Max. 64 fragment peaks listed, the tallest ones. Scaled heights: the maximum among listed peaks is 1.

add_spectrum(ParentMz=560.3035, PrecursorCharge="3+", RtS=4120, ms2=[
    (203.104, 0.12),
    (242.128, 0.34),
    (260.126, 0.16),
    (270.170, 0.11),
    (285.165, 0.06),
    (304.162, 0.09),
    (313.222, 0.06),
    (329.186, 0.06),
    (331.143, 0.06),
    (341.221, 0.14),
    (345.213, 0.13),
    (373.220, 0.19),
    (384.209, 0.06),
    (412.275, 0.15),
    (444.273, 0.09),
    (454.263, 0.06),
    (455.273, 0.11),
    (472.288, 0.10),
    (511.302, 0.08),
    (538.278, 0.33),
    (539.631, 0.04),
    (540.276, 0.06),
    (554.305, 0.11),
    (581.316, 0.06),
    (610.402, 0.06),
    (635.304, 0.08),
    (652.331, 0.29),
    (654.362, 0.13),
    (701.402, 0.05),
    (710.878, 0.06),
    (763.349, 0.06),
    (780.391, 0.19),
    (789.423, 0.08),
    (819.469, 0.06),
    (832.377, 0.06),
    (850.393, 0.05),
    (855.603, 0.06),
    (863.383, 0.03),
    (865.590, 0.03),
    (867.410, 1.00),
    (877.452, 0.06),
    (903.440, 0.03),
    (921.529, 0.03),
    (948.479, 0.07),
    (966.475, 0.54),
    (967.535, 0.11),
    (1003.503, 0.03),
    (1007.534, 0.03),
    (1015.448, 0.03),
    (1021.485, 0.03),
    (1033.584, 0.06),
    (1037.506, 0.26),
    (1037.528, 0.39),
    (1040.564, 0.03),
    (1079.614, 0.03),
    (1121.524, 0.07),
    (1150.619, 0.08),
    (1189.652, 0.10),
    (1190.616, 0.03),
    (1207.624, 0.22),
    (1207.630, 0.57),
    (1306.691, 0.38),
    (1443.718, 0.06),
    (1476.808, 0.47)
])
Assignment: TTGLVGIAVSQNPHER, probability 70%; TTGLVGLAVSQNPHER, probability 30%
Leucine and isoleucine cannot be told apart here.
Matched peaks for the first candidate: 203.10 [b2], 260.13 [b3], 304.16 [y2], 341.22 [int VGIA], 454.26 [b5-H2O], 538.28 [y4], 554.31 [p-H2O+++], 763.35 [y6-NH3], 789.42 [y15++], 850.39 [y7-NH3], 867.41 [y7], 948.48 [y8-H2O], 966.48 [y8], 1037.51 [y9], 1150.62 [y10], 1207.62 [y11], 1306.69 [y12], 1476.81 [y14]

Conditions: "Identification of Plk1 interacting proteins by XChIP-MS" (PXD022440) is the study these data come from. Biological source: Xenopus laevis. Recorded for this sample: material: chromatin immunoprecipitate from sperm nuclei replicated in egg extract; extract: formaldehyde cross-linked chromatin immunoprecipitation, in-gel tryptic digest. Peptides were produced with trypsin as the protease. These spectra were measured on TripleTOF 4600.